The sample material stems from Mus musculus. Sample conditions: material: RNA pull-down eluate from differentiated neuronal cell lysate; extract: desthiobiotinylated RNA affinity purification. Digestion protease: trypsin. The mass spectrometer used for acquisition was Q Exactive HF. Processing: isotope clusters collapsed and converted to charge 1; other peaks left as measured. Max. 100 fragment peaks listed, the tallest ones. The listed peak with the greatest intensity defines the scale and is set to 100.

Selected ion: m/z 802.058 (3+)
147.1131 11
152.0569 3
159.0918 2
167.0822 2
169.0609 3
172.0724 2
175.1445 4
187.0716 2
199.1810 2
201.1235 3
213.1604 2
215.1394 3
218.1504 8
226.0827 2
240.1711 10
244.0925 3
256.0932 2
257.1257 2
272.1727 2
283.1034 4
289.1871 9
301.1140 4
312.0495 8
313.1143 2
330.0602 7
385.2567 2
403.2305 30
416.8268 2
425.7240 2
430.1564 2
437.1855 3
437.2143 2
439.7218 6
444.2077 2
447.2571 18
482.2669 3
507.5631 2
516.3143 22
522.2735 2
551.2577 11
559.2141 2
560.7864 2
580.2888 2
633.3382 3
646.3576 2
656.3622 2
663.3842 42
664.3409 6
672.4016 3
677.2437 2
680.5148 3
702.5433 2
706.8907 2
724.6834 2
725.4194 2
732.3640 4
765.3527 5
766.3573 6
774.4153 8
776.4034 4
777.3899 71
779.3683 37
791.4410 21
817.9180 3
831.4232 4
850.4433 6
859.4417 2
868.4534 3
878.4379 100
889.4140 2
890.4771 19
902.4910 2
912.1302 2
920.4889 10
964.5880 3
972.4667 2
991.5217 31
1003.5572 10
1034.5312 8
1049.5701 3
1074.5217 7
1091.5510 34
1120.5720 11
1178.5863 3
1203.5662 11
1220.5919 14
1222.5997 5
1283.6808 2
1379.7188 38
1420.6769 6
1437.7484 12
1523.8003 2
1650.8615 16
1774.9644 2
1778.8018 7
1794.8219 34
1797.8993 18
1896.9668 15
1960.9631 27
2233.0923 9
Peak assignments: 272.17 (y2), 385.26 (y3), 672.40 (y6), 902.49 (y8), 1049.57 (y9), 1283.68 (y11), 1437.75 (y13), 776.40 (y14(2+)), 1650.86 (y15), 1797.90 (y16), 1960.96 (y17), 444.21 (b5), 633.34 (y11-18(2+)), 1896.97 (y17-64), 972.47 (y17-17(2+)), 256.09 (b3-18), 313.11 (b4-18)
Candidates:
1. GSEGLYM(ox)VNGPPHFTESTVLPR, 0.90
Mods: oxidation on M7
Monoisotopic mass: 2403.1529 Da
Matched intensity: 13%
From protein: Eukaryotic translation initiation factor 2A (Eif2a, Q8BJW6)
Protein positions: 12-33
Species: Mus musculus
Observed mass: 2403.152 Da